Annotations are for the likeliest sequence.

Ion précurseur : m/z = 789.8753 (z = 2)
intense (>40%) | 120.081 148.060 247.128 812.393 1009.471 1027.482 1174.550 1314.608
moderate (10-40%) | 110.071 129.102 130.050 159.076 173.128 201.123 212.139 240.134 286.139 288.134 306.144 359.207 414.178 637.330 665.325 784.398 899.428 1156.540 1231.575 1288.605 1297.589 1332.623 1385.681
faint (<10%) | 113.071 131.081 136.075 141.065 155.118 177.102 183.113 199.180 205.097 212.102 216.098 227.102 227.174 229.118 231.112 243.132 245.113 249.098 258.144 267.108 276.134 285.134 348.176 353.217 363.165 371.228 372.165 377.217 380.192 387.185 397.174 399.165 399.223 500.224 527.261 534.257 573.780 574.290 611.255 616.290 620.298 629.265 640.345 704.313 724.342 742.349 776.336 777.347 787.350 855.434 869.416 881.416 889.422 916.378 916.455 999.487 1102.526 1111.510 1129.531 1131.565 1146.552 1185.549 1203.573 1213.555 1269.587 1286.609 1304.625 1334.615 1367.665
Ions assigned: {"110.071": "imm(H)", "120.081": "imm(F)", "130.050": "y1-H2O", "131.081": "internal GT-CO", "141.065": "internal GT-H2O", "148.060": "y1", "159.076": "internal GT", "173.128": "internal TV-CO", "177.102": "internal FG-CO", "183.113": "internal TV-H2O", "199.180": "internal LI-CO", "201.123": "internal TV", "205.097": "internal FG", "216.098": "internal SQ", "227.174": "internal LI", "229.118": "y2-H2O", "243.132": "internal IE", "247.128": "y2", "249.098": "internal EH-H2O", "258.144": "a3", "267.108": "internal EH", "276.134": "internal QF", "285.134": "internal HF", "286.139": "b3", "288.134": "internal FGT-H2O", "306.144": "internal FGT", "348.176": "y3", "363.165": "internal FSQ", "371.228": "a4", "372.165": "internal HFS", "380.192": "internal IEH", "387.185": "y4-H2O", "399.223": "b4", "414.178": "internal EHF", "500.224": "internal HFSQ", "527.261": "internal IEHF", "534.257": "y5-H2O", "616.290": "b11²⁺", "637.330": "a6", "665.325": "b6", "784.398": "a7", "812.393": "b7", "881.416": "b8-H2O", "899.428": "b8", "999.487": "a9", "1009.471": "b9-H2O", "1027.482": "b9", "1146.552": "a10", "1156.540": "b10-H2O", "1174.550": "b10", "1203.573": "a11", "1213.555": "b11-H2O", "1231.575": "b11", "1304.625": "a12", "1314.608": "b12-H2O", "1332.623": "b12"}
Plausible peptides:
  GDLIEHFSQFGTVE (near certain)
Modifications: none; Monoisotopic mass: 1577.7362 Da; Precursor error: -0.1 ppm; Matched intensity: 79%; Cleavages seen: 10 of 13; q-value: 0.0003; Source protein: Heterogeneous nuclear ribonucleoprotein A0 (HNRNPA0, Q13151); Position in protein: 112-125; Species: Homo sapiens; Precursor neutral mass: 1577.736 Da; Residues the ladder does not order: G1-L3, E5-H6

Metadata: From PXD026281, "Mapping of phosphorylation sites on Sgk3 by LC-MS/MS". Sample origin: Homo sapiens. Experimental condition: strain: HEK 293T cells (expression host); material: purified recombinant Sgk3 protein; extract: GluC digest. Enzyme used for proteolysis: Glu-C. Which instrument? Q Exactive. Fragment peaks have been charge-reduced to 1+ wherever their charge could be determined.